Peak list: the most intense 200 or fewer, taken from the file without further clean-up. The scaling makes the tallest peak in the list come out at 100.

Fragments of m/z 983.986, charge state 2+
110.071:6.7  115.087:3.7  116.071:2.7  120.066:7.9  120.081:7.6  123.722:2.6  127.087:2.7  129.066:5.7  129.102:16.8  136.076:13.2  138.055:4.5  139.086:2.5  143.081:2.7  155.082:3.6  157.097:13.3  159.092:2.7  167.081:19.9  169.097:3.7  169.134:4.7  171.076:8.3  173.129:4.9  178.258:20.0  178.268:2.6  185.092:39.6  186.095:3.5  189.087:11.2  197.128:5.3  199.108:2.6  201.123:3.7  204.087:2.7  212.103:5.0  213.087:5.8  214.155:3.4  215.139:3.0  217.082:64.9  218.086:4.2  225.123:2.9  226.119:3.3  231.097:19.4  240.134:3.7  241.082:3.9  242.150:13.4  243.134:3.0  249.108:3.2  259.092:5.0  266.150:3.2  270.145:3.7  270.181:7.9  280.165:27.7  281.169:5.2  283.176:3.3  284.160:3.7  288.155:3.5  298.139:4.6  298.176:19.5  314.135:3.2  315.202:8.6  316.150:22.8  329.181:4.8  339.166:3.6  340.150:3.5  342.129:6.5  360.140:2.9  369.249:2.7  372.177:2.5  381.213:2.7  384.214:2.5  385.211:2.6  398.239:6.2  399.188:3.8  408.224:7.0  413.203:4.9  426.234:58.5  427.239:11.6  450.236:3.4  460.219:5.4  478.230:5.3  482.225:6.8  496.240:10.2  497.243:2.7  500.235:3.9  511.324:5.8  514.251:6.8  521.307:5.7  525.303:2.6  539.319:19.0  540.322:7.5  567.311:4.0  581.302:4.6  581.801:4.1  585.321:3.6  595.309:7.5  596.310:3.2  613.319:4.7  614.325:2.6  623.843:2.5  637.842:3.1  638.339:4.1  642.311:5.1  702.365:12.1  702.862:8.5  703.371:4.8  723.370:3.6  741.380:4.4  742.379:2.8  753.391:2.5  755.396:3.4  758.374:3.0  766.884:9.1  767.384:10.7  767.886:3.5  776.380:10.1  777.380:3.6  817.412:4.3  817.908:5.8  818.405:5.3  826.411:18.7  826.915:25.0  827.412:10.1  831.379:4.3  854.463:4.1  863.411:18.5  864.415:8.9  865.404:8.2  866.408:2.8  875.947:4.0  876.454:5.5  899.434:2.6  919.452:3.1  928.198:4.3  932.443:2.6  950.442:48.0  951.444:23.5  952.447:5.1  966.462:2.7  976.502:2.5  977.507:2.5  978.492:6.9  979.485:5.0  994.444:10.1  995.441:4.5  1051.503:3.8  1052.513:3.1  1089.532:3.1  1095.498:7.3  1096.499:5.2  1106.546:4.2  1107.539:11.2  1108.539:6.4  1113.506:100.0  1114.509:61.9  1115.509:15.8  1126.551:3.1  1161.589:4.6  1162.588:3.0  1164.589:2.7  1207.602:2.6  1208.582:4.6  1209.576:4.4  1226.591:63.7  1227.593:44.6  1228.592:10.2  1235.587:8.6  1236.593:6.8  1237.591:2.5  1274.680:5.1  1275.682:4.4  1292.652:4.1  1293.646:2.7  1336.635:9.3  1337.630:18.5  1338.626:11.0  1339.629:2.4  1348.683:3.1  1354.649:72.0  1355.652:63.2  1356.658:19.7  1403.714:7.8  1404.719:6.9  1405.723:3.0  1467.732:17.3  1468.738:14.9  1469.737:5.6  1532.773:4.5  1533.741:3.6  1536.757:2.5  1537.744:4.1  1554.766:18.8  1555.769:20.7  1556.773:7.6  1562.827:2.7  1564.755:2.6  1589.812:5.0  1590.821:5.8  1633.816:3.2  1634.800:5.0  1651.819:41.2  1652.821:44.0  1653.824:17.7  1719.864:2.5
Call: TDVPSIQIYSSRELEET
Match probability: 99%
PTMs: none; Molecular formula: C84H135N21O33; Calculated monoisotopic mass: 1965.9531 Da; Cleavages seen: 13 of 16; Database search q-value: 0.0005; Protein: CLIP-associating protein 2 (CLASP2, O75122)
Annotated peaks: 120.07 y1 | 136.08 immonium Y | 157.10 int(PS-CO) | 167.08 int(PS-H2O) | 169.13 int(VP-CO) | 173.13 int(SI-CO) | 185.09 int(PS) | 186.10 int(PS) isotope | 189.09 a2 | 197.13 int(VP) | 201.12 int(SI) | 214.16 int(IQ-CO) | 215.14 int(EL-CO) | 217.08 b2 | 218.09 b2 isotope | 225.12 int(EL-H2O) | 231.10 y2-H2O | 241.08 int(EE-H2O) | 242.15 int(IQ) | 243.13 int(EL) | 249.11 y2 | 259.09 int(EE) | 266.15 int(VPS-H2O) | 280.17 int(PSI-H2O) | 281.17 int(PSI-H2O) isotope | 284.16 int(VPS) | 288.16 a3 | 298.14 b3-H2O | 298.18 int(PSI) | 316.15 b3 | 329.18 int(SIQ) | 360.14 y3-H2O | 372.18 int(ELE) | 385.21 a4 | 399.19 int(DVPS) | 413.20 b4 | 426.23 int(PSIQ) | 427.24 int(PSIQ) isotope | 460.22 int(SSRE) | 482.23 b5-H2O | 500.24 b5 | 539.32 int(PSIQI) | 540.32 int(PSIQI) isotope | 585.32 a6 | 595.31 b6-H2O | 596.31 b6-H2O isotope | 613.32 b6 | 614.33 b6 isotope | 723.37 b7-H2O | 741.38 b7 | 742.38 b7 isotope | 758.37 y6-H2O | 776.38 y6 | 777.38 y6 isotope | 817.41 y14-H2O(2+) | 817.91 y14-H2O(2+) isotope | 818.41 y14-H2O(2+) 2nd isotope | 826.41 y14(2+) | 826.92 y14(2+) isotope | 827.41 y14(2+) 2nd isotope | 854.46 b8 | 863.41 y7 | 864.42 y7 isotope | 875.95 y15(2+) | 876.45 y15(2+) isotope | 950.44 y8 | 951.44 y8 isotope | 952.45 y8 2nd isotope | 1095.50 y9-H2O | 1096.50 y9-H2O isotope | 1113.51 y9 | 1114.51 y9 isotope | 1115.51 y9 2nd isotope | 1208.58 y10-H2O | 1209.58 y10-H2O isotope | 1226.59 y10 | 1227.59 y10 isotope | 1228.59 y10 2nd isotope | 1336.64 y11-H2O | 1337.63 y11-NH3 | 1338.63 y11-NH3 isotope | 1339.63 y11-NH3 2nd isotope | 1354.65 y11 | 1355.65 y11 isotope | 1356.66 y11 2nd isotope | 1467.73 y12 | 1468.74 y12 isotope | 1469.74 y12 2nd isotope | 1536.76 y13-H2O | 1537.74 y13-NH3 | 1554.77 y13 | 1555.77 y13 isotope | 1556.77 y13 2nd isotope | 1589.81 b14 | 1590.82 b14 isotope | 1633.82 y14-H2O | 1634.80 y14-NH3 | 1651.82 y14 | 1652.82 y14 isotope | 1653.82 y14 2nd isotope

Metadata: The sample comes from Homo sapiens. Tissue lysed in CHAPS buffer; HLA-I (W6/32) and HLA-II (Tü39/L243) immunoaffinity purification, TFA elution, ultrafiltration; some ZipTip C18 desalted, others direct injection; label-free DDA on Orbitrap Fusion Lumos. Conditions of this sample: material: brain tumor tissue; clinical group: medulloblastoma; extract: HLA class II immunoprecipitation (Tü39 and L243). Proteolytic digestion was not part of the sample preparation. Acquisition details: instrument Orbitrap Fusion Lumos, fragmentation HCD.